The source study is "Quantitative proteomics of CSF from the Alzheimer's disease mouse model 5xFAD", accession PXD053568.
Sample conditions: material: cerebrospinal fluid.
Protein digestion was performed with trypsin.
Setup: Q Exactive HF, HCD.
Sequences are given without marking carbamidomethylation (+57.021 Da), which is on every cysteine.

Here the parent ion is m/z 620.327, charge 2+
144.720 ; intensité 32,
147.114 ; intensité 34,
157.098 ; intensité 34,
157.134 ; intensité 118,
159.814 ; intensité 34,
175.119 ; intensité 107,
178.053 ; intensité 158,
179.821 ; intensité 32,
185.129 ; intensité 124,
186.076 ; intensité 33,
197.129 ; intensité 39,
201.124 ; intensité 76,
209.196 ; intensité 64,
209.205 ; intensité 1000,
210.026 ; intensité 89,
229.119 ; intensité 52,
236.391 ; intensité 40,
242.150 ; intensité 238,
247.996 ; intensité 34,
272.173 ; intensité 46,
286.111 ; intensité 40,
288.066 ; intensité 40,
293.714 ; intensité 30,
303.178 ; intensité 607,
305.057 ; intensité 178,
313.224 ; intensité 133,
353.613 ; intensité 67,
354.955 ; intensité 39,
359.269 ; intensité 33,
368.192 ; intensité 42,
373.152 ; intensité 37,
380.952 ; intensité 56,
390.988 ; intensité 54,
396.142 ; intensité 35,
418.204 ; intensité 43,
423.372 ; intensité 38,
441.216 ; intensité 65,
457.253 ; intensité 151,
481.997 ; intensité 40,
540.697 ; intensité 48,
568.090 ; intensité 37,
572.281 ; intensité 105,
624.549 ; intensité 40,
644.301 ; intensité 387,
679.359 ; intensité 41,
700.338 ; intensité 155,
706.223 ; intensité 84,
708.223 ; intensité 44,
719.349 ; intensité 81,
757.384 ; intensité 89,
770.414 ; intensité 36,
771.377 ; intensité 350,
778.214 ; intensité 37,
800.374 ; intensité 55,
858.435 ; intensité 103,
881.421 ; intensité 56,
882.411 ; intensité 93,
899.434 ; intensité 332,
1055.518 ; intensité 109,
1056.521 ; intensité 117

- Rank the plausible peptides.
  ALGVQAQDANPR (confidence 0.99)

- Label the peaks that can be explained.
  157.13 -> a2 | 175.12 -> y1 | 185.13 -> b2 | 242.15 -> b3 | 272.17 -> y2 | 441.22 -> y8-H2O^2 | 457.25 -> y4 | 572.28 -> y5 | 700.34 -> y6 | 771.38 -> y7 | 881.42 -> y8-H2O | 882.41 -> y8-NH3 | 899.43 -> y8 | 1055.52 -> y10 | 1056.52 -> y10 isotope

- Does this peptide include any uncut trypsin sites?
  The peptide contains none.

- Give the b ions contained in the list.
  b2 and b3.